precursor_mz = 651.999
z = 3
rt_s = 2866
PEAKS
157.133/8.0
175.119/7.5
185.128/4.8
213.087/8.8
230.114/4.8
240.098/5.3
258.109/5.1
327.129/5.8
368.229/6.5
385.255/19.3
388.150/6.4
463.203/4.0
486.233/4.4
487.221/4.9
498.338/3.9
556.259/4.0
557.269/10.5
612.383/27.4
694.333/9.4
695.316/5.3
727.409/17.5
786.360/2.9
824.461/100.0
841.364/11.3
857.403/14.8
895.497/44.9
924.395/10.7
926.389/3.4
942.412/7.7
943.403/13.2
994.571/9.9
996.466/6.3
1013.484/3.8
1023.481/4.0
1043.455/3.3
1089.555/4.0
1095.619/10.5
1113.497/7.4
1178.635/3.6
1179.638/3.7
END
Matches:
  QEFVAHM[Oxidation]TVAPDNLPLR (99%)
Mods: oxidation on M7
Calculated mass: 1952.9778 Da
Matched intensity: 81%
Cleavages seen: 10 of 16
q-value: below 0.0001
Taxon: Sordaria macrospora
Measured neutral mass: 1952.975 Da
Order not shown by the fragments: Q1-E2, F3-M7, P15-L16
Explained peaks:
- y1, 175.12
- internal PD, 213.09
- a2, 230.11
- b2-18, 240.10
- b2, 258.11
- internal PDN, 327.13
- y3-17, 368.23
- y3, 385.26
- b3-17, 388.15
- b4-18, 486.23
- b4-17, 487.22
- y4, 498.34
- b5-18, 557.27
- y5, 612.38
- b6-18, 694.33
- b6-17, 695.32
- y6, 727.41
- y7, 824.46
- b7-18, 841.36
- y8, 895.50
- b8-18, 942.41
- b8-17, 943.40
- y9, 994.57
- y10, 1095.62
- b10-17, 1113.50

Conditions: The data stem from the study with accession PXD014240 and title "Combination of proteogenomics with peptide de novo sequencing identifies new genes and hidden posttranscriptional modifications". Taxon: Sordaria macrospora. enzyme=trypsin.